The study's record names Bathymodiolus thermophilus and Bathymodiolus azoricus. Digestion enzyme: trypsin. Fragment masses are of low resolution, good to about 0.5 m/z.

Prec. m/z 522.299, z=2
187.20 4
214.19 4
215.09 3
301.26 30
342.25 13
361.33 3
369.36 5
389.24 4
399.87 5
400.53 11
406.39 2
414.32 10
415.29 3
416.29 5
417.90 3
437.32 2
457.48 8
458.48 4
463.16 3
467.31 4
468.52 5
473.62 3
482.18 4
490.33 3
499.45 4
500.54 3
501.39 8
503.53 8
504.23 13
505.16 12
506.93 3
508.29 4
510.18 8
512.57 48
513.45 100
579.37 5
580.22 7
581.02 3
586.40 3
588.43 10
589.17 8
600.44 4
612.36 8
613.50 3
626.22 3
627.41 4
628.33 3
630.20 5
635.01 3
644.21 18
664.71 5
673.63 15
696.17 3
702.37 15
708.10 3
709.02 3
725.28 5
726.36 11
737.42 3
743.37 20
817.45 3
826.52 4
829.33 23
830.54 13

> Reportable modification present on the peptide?
No.

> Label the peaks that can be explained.
  400.53 y4
  214.19 b2 +VN
  644.21 b6
  187.20 y2-17
  414.32 b4-18
  627.41 b6-17
  301.26 y3 or b3
  726.36 b7-17 or y7-17
  743.37 b7 or y7

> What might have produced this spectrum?
- VNSMVIVPGK - secure, 98%

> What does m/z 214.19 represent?
Identity of m/z 214.19: b2 - the first 2 residues (VN), charge 1+.

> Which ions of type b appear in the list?
b2 and b6.